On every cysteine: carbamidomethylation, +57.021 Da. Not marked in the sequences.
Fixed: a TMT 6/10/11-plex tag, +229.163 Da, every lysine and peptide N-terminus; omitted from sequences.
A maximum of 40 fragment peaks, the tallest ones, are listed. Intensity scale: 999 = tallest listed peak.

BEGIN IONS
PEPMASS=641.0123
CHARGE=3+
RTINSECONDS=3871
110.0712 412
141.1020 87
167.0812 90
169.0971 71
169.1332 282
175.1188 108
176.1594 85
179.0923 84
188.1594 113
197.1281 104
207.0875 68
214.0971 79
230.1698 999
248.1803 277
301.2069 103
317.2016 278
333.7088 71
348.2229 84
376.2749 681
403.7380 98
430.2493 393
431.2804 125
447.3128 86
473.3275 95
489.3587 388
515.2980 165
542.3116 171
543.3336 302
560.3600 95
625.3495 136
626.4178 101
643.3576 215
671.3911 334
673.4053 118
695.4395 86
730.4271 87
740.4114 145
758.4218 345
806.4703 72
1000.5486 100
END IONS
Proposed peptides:
  AELQSLEQS(ph)HLK (almost certain)
Modifications: phosphorylation on S9 | Theoretical neutral mass: 1920.0123 Da | Matched intensity: 59% | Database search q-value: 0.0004 | Protein match: RB1-inducible coiled-coil protein 1 (RB1CC1, Q8TDY2) | Organism: Homo sapiens | Residues whose order the peaks leave open: L6-E7, Q8-S9
Fragment annotation:
376.2749 → y1
489.3587 → y2
626.4178 → y3
301.2069 → b1
430.2493 → b2
543.3336 → b3
671.3911 → b4
758.4218 → b5
1000.5486 → b7
695.4395 → y4-H3PO4
348.2229 → y4-H3PO4²⁺
740.4114 → b5-H2O
730.4271 → a5
110.0712 → H immonium
230.1698 → cleaved tag

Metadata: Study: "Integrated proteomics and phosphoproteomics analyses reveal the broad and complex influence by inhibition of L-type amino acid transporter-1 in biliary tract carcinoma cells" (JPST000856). Source species: Homo sapiens. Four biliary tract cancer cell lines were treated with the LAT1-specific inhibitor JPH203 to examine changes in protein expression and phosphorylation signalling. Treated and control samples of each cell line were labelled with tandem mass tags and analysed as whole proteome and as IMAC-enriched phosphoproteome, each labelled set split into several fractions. Experimental condition: strain: KKU-213; material: biliary tract cancer cells; extract: IMAC phosphopeptide enrichment. enzyme=trypsin. Instrument for these spectra: Q Exactive.